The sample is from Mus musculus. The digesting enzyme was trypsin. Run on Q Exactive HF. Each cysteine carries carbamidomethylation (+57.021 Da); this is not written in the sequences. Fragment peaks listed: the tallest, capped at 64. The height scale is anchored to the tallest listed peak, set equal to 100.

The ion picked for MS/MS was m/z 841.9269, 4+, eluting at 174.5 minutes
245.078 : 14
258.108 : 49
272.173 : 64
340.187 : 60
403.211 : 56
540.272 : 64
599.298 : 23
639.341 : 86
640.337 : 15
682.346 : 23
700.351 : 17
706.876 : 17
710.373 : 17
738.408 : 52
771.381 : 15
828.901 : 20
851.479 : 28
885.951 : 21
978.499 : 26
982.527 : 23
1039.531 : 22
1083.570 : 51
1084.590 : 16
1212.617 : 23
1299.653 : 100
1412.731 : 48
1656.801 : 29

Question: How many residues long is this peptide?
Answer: Length: 28 residues.

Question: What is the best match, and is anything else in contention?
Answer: VEQELTPELLQEWLDELSETMLVVHMPR [0.99]

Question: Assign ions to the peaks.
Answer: y2 (272.17) | y3 (403.21) | y4 (540.27) | y5 (639.34) | y6 (738.41) | y7 (851.48) | y8 (982.53) | y9 (1083.57) | y10 (1212.62) | y11 (1299.65) | y12 (1412.73) | y12(2+) (706.88) | y13(2+) (771.38) | y14 (1656.80) | y14(2+) (828.90) | y16(2+) (978.50) | b5 (599.30) | b6 (700.35) | b9 (1039.53) | b6-H2O (682.35) | internal DE (245.08) | internal EQ (258.11) | internal PEL (340.19) | internal PELLQE (710.37)

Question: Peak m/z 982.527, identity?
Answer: m/z 982.527, ion y8, the last 8 residues (MLVVHMPR), charge 1+.

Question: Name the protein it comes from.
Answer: Antithrombin-III (Serpinc1, P32261), residues 328 to 355.